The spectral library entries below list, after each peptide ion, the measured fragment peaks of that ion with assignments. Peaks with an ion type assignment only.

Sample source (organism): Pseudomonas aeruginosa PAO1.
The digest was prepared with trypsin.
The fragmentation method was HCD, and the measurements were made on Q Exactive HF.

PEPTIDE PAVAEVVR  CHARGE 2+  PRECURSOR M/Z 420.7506
141.102	58	a2
143.118	3	AV-CO internal
158.093	1	y1-NH3
169.097	95	b2
171.113	3	AV internal
175.119	14	y1
240.171	2	a3
257.161	3	y2-NH3
268.165	18	b3
274.188	2	y2
300.155	2	VAE internal
311.207	1	a4
339.203	5	b4
373.255	8	y3
399.226	1	VAEV internal
468.246	2	b5
502.298	19	y4
555.319	1	y5-H2O
567.314	3	b6
573.335	75	y5
655.377	1	y6-NH3
672.404	100	y6
743.441	84	y7
Est. probability: 99%